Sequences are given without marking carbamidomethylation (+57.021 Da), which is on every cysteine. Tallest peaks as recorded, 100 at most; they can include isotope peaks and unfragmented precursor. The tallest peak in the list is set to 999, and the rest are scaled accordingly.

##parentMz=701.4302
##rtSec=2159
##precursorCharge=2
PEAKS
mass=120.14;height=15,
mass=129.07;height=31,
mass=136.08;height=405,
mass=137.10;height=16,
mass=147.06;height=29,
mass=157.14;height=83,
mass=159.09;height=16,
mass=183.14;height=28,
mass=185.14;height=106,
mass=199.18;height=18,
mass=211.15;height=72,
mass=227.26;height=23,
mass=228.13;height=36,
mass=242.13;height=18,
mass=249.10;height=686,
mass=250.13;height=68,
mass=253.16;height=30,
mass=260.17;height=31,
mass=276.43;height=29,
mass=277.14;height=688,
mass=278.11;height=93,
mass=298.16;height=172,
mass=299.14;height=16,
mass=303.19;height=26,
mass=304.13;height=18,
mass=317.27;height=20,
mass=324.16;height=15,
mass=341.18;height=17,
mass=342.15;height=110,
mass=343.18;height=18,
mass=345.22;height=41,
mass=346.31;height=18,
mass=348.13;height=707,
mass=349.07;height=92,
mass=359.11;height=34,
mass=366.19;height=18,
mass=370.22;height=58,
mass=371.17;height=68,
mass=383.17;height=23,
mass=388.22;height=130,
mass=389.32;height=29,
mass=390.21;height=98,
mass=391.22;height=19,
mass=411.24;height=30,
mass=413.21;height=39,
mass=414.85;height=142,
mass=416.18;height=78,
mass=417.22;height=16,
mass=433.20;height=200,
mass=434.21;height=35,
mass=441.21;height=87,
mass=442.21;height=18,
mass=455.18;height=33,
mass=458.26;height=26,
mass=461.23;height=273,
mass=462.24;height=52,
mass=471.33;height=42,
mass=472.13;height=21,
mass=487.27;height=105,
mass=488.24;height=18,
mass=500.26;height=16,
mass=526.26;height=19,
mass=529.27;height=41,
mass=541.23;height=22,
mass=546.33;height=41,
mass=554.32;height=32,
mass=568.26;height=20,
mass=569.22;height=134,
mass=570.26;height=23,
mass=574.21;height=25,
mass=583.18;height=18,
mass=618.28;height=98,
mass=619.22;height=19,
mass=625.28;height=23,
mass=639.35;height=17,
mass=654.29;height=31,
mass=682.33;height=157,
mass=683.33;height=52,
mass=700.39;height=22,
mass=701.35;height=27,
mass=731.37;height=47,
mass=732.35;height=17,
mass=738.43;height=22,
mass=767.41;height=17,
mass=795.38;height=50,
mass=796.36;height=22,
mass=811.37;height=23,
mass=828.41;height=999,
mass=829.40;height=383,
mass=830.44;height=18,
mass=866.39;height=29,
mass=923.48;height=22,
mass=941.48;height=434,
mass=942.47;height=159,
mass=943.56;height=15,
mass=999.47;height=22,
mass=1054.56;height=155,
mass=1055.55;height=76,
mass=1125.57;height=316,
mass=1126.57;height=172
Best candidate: YLAILPLMVQLK - firm, 99%
Modified residues: none | Formula: C68H116N14O15S | Calculated monoisotopic mass: 1400.8465 Da | Error: -0.5 ppm | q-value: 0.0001 | From protein: Exosome complex component 10 homolog (Rrp6, Q9VFF3) | Residues whose order the peaks leave open: Y1-L2
Annotated peaks:
129.07	y1-H2O
147.06	y1
249.10	a2
260.17	y2
277.14	b2
348.13	b3
370.22	y3-H2O
371.17	y3-NH3
388.22	y3
389.32	y3 isotope
414.85	y7^2+
433.20	a4
461.23	b4
462.24	b4 isotope
471.33	y8^2+
487.27	y4
488.24	y4 isotope
546.33	a5
574.21	b5
618.28	y5
619.22	y5 isotope
731.37	y6
732.35	y6 isotope
811.37	y7-NH3
828.41	y7
829.40	y7 isotope
923.48	y8-H2O
941.48	y8
942.47	y8 isotope
1054.56	y9
1055.55	y9 isotope
1125.57	y10
1126.57	y10 isotope

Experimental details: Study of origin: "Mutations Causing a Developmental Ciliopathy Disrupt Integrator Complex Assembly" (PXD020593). Organisms in this study: Drosophila melanogaster and Homo sapiens. Enzymatic digestion was performed using trypsin. Instrument used: Orbitrap Fusion. Expect fragment mass errors of up to 0.5 m/z.